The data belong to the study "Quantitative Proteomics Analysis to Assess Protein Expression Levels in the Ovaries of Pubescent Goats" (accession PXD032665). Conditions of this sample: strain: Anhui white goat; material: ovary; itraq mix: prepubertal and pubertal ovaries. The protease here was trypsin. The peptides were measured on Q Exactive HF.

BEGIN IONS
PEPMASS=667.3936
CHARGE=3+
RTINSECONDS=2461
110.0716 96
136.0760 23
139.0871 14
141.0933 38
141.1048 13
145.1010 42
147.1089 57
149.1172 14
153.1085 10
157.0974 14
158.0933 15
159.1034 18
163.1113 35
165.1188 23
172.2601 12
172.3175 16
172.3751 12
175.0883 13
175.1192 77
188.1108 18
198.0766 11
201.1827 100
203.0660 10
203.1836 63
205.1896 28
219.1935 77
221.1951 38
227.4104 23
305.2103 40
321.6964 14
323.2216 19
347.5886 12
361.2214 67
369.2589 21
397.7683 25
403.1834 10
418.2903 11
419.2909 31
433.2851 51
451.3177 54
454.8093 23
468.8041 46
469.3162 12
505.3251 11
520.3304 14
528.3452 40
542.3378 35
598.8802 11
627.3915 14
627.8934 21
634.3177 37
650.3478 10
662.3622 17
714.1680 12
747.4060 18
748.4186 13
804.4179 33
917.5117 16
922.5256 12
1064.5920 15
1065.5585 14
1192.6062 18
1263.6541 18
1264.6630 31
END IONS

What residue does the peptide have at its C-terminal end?
R, arginine.

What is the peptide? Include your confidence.
(+304.21)-K(+304.21)GAAFLGLGTDSVR - 99%

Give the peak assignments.
y1-NH3	158.0933
y1	175.1192
whole tag	305.2103
y3	361.2214
b1++	369.2589
b2++	397.7683
internal TDSV	403.1834
b3++	433.2851
b4++	468.8041
b5++	542.3378
b6++	598.8802
b7++	627.3915
y6	634.3177
y7	747.4060
y8	804.4179
y9	917.5117
y10	1064.5920
y13	1263.6541